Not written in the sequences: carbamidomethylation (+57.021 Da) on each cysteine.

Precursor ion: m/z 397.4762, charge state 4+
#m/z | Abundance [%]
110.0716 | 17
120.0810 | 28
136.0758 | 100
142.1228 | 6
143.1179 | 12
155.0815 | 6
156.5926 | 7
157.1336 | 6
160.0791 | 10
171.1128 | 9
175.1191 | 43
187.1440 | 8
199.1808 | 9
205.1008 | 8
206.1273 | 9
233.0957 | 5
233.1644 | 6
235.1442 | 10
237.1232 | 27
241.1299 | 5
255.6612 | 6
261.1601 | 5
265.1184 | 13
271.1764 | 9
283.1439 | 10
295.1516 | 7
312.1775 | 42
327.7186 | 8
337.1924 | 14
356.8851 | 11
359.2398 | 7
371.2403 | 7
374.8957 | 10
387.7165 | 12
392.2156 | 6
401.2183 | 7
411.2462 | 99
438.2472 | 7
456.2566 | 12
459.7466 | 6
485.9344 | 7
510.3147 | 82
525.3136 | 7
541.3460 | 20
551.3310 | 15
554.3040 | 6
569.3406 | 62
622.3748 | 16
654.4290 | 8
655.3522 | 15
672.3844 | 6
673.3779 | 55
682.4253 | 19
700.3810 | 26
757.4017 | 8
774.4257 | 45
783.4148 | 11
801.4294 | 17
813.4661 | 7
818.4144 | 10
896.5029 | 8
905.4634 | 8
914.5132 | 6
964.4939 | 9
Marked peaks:
175.12: y1 +R
312.18: y2 +H
156.59: y2++
411.25: y3 +V
206.13: y3++
510.31: y4 +V
255.66: y4++
673.38: y5 +Y
337.19: y5++
774.43: y6 +T
387.72: y6++
905.46: y7 +M
371.24: b3 +LTR
569.34: b5 +PT
682.43: b6 +L
813.47: b7 +M
914.51: b8 +T
295.15: y2-NH3
757.40: y6-NH3
551.33: b5-H2O
896.50: b8-H2O
187.14: a2
541.35: a5
654.43: a6
205.10: MT-CO internal
233.10: MT internal
237.12: TY-CO internal
265.12: TY internal
456.26: TRPT internal
110.07: imm H
136.08: imm Y
Peptide: LTRPTLMTYVVHR
Match confidence: very high
Monoisotopic mass: 1585.8763 Da
Error: -0.4 ppm
Bond coverage: 9 of 12
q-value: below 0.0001
Organism: Cupriavidus necator
Residues whose order the peaks leave open: L1-R3, P4-T5

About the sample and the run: The sample is from Cupriavidus necator H16. Cleaved with trypsin. Fragmentation: HCD; instrument: Q Exactive HF.